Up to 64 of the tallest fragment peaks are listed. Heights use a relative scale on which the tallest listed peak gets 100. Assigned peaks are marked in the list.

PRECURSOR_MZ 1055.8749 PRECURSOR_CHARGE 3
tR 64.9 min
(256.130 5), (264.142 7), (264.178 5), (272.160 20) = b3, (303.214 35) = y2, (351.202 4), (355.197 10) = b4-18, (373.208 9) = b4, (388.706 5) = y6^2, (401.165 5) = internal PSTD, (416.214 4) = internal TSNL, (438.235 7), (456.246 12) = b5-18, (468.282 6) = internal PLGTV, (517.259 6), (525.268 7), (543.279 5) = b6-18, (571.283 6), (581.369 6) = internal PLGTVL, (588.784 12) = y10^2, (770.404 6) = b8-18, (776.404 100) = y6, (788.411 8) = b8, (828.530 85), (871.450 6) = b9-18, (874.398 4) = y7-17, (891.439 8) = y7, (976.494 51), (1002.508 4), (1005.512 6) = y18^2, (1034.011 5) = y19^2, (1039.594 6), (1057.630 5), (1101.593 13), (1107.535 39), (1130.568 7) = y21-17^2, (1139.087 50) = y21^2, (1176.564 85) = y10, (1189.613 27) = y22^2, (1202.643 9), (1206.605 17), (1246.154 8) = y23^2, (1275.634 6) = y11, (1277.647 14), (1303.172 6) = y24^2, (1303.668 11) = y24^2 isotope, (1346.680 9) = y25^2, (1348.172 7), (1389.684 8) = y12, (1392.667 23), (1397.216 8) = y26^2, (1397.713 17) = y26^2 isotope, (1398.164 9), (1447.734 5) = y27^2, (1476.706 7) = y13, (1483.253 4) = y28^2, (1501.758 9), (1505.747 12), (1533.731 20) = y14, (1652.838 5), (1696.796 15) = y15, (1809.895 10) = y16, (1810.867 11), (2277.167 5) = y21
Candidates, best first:
1. SIATTSNLTPLGTVLYGSNVPSTDPNFDKR | high, 99%
Error: +1.2 ppm
Matched intensity: 61%
Cleavages seen: 20 of 29
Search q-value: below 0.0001
Neutral mass: 3164.603 Da
Stretches of unproven order: S1-I2, P10-L11, T13-V14, P21-T23, P25-D28, K29-R30

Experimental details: Sample source (organism): Maribacter sp. MAR_2009_72. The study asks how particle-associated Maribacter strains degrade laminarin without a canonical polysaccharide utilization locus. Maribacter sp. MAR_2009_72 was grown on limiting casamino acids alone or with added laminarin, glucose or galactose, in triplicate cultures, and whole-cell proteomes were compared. The sample: strain: MAR_2009_72 (DSM 29384); material: cells; medium: HaHa_100V with 0.3 g/L casamino acids; treatment: galactose; dose: 2 g/L; time: harvest at OD600 0.25. Digestion enzyme: trypsin. The instrument was Q Exactive HF, and the fragmentation method was HCD.